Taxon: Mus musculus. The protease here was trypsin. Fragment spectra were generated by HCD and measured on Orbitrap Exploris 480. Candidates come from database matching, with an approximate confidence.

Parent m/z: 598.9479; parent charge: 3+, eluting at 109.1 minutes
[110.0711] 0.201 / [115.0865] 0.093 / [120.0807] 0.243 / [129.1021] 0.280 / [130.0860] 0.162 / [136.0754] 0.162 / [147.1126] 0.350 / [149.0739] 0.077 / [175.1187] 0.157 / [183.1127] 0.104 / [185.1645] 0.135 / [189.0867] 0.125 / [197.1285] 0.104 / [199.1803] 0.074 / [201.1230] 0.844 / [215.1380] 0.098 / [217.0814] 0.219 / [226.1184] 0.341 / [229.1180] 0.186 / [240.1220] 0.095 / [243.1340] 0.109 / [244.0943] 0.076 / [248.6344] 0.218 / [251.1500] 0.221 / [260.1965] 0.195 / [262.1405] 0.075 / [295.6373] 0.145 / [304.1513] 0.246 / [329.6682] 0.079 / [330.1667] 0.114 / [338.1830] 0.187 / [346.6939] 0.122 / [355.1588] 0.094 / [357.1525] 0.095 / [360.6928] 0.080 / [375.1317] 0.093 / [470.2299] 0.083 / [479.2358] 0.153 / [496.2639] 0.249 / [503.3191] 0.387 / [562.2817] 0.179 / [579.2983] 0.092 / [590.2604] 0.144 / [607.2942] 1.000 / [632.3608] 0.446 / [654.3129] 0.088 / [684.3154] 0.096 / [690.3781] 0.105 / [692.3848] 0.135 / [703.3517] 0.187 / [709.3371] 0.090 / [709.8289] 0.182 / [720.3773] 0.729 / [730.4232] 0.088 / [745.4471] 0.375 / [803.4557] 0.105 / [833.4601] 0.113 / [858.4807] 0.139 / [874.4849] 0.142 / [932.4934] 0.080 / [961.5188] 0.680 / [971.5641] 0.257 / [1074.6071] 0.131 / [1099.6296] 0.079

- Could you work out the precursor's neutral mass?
  It is 1793.822 Da, since (m/z − 1.00728) × 3 gives that value.

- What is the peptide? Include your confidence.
  DLMQDMEELKTQADK
Conf.: firm

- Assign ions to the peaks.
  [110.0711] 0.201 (n/a) / [115.0865] 0.093 (n/a) / [120.0807] 0.243 (n/a) / [129.1021] 0.280 (y1-18) / [130.0860] 0.162 (y1-17) / [136.0754] 0.162 (n/a) / [147.1126] 0.350 (y1) / [149.0739] 0.077 (n/a) / [175.1187] 0.157 (n/a) / [183.1127] 0.104 (n/a) / [185.1645] 0.135 (n/a) / [189.0867] 0.125 (n/a) / [197.1285] 0.104 (n/a) / [199.1803] 0.074 (n/a) / [201.1230] 0.844 (a2) / [215.1380] 0.098 (n/a) / [217.0814] 0.219 (n/a) / [226.1184] 0.341 (n/a) / [229.1180] 0.186 (b2) / [240.1220] 0.095 (n/a) / [243.1340] 0.109 (n/a) / [244.0943] 0.076 (n/a) / [248.6344] 0.218 (n/a) / [251.1500] 0.221 (n/a) / [260.1965] 0.195 (n/a) / [262.1405] 0.075 (y2) / [295.6373] 0.145 (n/a) / [304.1513] 0.246 (n/a) / [329.6682] 0.079 (n/a) / [330.1667] 0.114 (n/a) / [338.1830] 0.187 (n/a) / [346.6939] 0.122 (n/a) / [355.1588] 0.094 (n/a) / [357.1525] 0.095 (n/a) / [360.6928] 0.080 (n/a) / [375.1317] 0.093 (n/a) / [470.2299] 0.083 (n/a) / [479.2358] 0.153 (n/a) / [496.2639] 0.249 (n/a) / [503.3191] 0.387 (n/a) / [562.2817] 0.179 (y5) / [579.2983] 0.092 (n/a) / [590.2604] 0.144 (n/a) / [607.2942] 1.000 (n/a) / [632.3608] 0.446 (n/a) / [654.3129] 0.088 (y11^2+) / [684.3154] 0.096 (n/a) / [690.3781] 0.105 (y6) / [692.3848] 0.135 (n/a) / [703.3517] 0.187 (n/a) / [709.3371] 0.090 (y12-18^2+) / [709.8289] 0.182 (y12-17^2+) / [720.3773] 0.729 (n/a) / [730.4232] 0.088 (n/a) / [745.4471] 0.375 (n/a) / [803.4557] 0.105 (y7) / [833.4601] 0.113 (n/a) / [858.4807] 0.139 (n/a) / [874.4849] 0.142 (n/a) / [932.4934] 0.080 (y8) / [961.5188] 0.680 (n/a) / [971.5641] 0.257 (n/a) / [1074.6071] 0.131 (n/a) / [1099.6296] 0.079 (n/a)
Probably co-isolated: LHNNQLISELEGSVIK (3+, m/z 598.66): b2 251.1500, y2 260.1965, b4 479.2358, y5 503.3191, b5 607.2942, y6 632.3608, b6 720.3773, y7 745.4471, b7 833.4601, y8 874.4849, y9 961.5188, y10 1074.6071